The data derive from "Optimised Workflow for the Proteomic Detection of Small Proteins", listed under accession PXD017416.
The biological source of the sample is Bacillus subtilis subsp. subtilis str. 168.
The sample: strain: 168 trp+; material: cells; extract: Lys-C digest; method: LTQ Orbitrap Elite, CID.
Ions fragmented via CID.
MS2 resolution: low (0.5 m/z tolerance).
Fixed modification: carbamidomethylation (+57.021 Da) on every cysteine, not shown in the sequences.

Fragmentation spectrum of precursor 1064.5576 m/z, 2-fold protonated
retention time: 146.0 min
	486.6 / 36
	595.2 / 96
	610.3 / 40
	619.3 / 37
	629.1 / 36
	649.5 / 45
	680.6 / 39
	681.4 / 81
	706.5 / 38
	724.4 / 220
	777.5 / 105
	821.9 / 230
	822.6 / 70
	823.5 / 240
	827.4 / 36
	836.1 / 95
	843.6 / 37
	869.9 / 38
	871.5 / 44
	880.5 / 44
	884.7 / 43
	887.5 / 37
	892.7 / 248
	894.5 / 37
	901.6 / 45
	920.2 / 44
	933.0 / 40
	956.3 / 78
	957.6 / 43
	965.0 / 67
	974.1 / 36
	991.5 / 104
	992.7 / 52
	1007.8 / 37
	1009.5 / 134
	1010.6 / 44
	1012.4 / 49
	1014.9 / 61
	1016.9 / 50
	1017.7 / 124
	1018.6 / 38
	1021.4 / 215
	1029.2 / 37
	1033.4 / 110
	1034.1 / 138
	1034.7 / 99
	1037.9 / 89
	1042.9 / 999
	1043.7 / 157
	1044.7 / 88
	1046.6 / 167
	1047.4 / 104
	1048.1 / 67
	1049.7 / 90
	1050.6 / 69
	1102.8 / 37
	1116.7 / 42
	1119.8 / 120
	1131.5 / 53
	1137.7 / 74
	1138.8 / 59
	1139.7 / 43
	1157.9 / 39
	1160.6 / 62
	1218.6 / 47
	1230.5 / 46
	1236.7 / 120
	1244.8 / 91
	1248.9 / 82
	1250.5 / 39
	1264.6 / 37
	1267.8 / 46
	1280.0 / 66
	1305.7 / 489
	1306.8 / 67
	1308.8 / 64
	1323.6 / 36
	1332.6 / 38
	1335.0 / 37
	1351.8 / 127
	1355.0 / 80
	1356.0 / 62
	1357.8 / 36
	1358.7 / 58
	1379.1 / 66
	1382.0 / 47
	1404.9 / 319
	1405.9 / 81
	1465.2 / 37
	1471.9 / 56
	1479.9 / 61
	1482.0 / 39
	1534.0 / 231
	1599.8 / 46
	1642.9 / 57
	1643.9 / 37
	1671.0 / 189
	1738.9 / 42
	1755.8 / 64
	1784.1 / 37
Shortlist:
  [Carbamyl]-GIMLHEVGEQVDQYLLIK	moderate, 80%
Annotated peaks: 486.6 (y(4)) | 595.2 (b(5)) | 649.5 (y(5)) | 706.5 (b(6)-H2O) | 724.4 (b(6)) | 777.5 (y(6)) | 821.9 (b(14) 2+) | 823.5 (b(7)) | 836.1 (y(14) 2+) | 880.5 (b(8)) | 892.7 (y(7)) | 991.5 (b(9)-H2O or y(8)) | 1009.5 (b(9)) | 1010.6 (b(9) iso1) | 1102.8 (y(9)-NH3) | 1119.8 (y(9)) | 1137.7 (b(10)) | 1138.8 (b(10) iso1) | 1236.7 (b(11)) | 1248.9 (y(10)) | 1305.7 (y(11)) | 1306.8 (y(11) iso1) | 1351.8 (b(12)) | 1404.9 (y(12)) | 1405.9 (y(12) iso1) | 1479.9 (b(13)) | 1534.0 (y(13)) | 1642.9 (b(14)) | 1643.9 (b(14) iso1) | 1671.0 (y(14)) | 1738.9 (b(15)-NH3) | 1755.8 (b(15)) | 1784.1 (y(15))